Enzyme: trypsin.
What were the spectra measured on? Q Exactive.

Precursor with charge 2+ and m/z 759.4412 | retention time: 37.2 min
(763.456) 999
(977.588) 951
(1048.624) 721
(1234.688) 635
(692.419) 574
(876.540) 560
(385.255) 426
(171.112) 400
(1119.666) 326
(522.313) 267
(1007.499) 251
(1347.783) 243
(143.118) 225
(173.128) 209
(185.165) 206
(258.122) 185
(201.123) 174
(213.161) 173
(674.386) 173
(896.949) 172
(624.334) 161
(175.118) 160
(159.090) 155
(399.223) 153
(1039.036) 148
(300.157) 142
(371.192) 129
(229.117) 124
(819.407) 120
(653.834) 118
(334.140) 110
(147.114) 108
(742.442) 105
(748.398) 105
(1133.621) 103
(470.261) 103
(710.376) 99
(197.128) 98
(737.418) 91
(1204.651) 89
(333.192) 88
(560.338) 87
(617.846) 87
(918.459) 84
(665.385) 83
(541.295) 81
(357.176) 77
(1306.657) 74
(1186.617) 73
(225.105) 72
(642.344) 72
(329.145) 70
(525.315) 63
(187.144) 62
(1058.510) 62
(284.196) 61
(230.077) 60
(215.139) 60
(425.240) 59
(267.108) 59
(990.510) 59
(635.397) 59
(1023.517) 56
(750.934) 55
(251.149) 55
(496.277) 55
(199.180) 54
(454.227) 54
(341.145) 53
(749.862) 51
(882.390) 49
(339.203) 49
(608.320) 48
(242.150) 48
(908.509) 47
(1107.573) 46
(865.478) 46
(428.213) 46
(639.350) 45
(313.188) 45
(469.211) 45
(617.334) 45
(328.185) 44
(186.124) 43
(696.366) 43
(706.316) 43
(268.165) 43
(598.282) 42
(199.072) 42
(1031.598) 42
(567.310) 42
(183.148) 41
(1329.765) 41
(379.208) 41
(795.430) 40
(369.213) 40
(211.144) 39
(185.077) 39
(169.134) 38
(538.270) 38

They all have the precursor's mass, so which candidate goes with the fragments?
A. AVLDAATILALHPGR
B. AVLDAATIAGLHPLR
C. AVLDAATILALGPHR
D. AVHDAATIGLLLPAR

It's B: AVLDAATIAGLHPLR. Matching b and y ions: 17 for A, 22 for B, 17 for C and 4 for D.

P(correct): 99%
Assignments: 143.118 = a2 | 171.112 = b2 | 175.118 = y1 | 183.148 = internal-PL-CO | 185.165 = internal-VL-CO | 187.144 = internal-TI-CO | 197.128 = internal-TI-H2O | 201.123 = internal-LD-CO | 211.144 = internal-PL | 213.161 = internal-VL | 215.139 = internal-TI | 229.117 = internal-LD | 242.150 = internal-IAG | 251.149 = internal-LH | 284.196 = b3 | 300.157 = internal-LDA | 328.185 = internal-VLD | 371.192 = internal-LDAA | 379.208 = internal-AGLH | 385.255 = y3 | 399.223 = b4 | 470.261 = b5 | 522.313 = y4 | 541.295 = b6 | 560.338 = y11 2+ | 617.846 = y12 2+ | 624.334 = b7-H2O | 635.397 = y5 | 642.344 = b7 | 665.385 = y13-H2O 2+ | 674.386 = y13 2+ | 692.419 = y6 | 737.418 = b8-H2O | 750.934 = parent-NH3 2+ | 763.456 = y7 | 865.478 = b10-H2O | 876.540 = y8 | 977.588 = y9 | 1031.598 = y10-NH3 | 1048.624 = y10 | 1119.666 = y11 | 1133.621 = b12 | 1234.688 = y12 | 1329.765 = y13-H2O | 1347.783 = y13